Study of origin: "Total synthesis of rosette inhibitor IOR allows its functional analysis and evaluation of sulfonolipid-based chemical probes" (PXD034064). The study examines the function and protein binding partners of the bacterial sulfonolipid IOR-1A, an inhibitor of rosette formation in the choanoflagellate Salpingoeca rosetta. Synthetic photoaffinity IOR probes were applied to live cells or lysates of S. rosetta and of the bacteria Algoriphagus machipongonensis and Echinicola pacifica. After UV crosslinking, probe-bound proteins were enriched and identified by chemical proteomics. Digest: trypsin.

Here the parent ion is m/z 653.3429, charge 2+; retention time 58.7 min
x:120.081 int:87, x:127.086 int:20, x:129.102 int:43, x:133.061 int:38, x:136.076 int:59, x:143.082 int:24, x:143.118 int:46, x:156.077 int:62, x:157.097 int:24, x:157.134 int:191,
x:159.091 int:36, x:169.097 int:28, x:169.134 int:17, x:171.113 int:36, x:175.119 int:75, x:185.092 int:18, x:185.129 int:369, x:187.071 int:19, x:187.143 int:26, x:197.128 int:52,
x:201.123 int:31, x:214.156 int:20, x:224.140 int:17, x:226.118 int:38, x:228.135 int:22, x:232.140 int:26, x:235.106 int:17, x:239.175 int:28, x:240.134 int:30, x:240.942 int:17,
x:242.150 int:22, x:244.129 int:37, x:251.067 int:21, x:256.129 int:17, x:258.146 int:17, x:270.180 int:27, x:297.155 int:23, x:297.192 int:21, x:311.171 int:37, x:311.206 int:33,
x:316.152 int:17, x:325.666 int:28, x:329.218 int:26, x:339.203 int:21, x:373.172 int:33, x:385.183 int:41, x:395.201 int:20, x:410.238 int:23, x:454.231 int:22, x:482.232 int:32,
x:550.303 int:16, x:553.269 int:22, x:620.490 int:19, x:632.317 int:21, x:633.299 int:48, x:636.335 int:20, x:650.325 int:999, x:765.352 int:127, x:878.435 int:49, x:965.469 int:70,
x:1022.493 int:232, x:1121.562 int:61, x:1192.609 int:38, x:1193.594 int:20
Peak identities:
129.102	internal VG-CO
136.076	imm. Y
143.118	internal AV-CO
157.097	internal VG
157.134	a2+
169.097	internal PA
171.113	internal AV
175.119	y1+
185.129	b2+
201.123	internal SL
226.118	internal VGS-H2O
228.135	internal AVG
232.140	y2+
240.134	internal GSL-H2O
244.129	internal VGS
256.129	internal PAS
258.146	internal GSL
316.152	internal SLD
325.666	y6++
373.172	internal GSLD
395.201	y3+
410.238	b5-H2O+
482.232	y4+
553.269	y5+
632.317	y6-H2O+
633.299	y6-NH3+
650.325	y6+
765.352	y7+
878.435	y8+
965.469	y9+
1022.493	y10+
1121.562	y11+
Best candidate: IAVGSLDPASYGR
ID confidence: almost certain, 99%
Close rivals: -
PTMs: none
Molecular formula: C57H92N16O19
Calculated mass: 1304.6725 Da
Error: -0.9 ppm
Bonds covered: 11 of 12
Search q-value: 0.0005
Protein match: SusC/RagA family TonB-linked outer membrane protein (GCM10007049_13610, A0A918PT82)
Location: 512-524
Observed mass: 1304.671 Da